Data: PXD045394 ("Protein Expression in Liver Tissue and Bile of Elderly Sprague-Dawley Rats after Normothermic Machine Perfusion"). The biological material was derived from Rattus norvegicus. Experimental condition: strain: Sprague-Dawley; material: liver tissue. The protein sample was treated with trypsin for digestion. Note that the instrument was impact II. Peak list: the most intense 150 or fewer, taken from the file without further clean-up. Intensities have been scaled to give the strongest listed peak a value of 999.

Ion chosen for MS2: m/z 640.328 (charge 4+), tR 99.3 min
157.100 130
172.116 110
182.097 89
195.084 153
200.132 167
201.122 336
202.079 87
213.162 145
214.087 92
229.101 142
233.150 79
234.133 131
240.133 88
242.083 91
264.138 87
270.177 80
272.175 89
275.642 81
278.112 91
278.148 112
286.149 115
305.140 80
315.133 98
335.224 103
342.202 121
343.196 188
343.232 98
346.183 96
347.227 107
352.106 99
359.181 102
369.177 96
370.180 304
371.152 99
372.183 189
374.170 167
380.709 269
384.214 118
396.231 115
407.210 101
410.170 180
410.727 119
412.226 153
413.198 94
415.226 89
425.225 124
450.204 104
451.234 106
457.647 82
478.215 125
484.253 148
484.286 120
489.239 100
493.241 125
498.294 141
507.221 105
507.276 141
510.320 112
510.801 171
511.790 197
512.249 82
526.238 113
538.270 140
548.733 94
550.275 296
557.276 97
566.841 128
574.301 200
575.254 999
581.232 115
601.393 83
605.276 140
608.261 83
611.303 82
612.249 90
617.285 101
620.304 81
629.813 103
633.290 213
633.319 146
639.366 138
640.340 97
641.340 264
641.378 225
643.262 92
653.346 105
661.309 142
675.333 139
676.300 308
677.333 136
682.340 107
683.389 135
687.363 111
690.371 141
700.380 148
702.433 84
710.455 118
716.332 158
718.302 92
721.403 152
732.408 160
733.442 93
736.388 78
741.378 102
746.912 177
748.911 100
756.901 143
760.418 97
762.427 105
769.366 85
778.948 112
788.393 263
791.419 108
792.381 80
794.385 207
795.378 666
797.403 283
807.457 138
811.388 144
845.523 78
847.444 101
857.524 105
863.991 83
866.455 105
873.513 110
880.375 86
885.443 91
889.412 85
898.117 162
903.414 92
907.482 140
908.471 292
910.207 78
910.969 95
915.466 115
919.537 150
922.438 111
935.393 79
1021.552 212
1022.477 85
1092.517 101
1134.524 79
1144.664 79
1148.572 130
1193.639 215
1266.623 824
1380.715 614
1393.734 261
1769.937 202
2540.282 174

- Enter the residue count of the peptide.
  Number of residues: 21.

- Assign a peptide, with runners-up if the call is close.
  1) RHQQPLLFMDLLYNLTPDGMR, probability 99%

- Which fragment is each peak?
  m/z 575.254: y5+
m/z 1266.623: b10+
m/z 676.300: y6+
m/z 550.275: b4+
m/z 380.709: b6++
m/z 1769.937: b14+
m/z 746.912: b12++
m/z 690.371: b11++
m/z 478.215: y4+
m/z 873.513: b7+
m/z 760.418: b6+
m/z 903.414: y8+
m/z 885.443: b14++
m/z 275.642: b4++

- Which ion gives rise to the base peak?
  Assignment for m/z 575.254: y5+, i.e. the last 5 residues (PDGMR), charge 1+.

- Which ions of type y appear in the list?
  y4, y5, y6 and y8.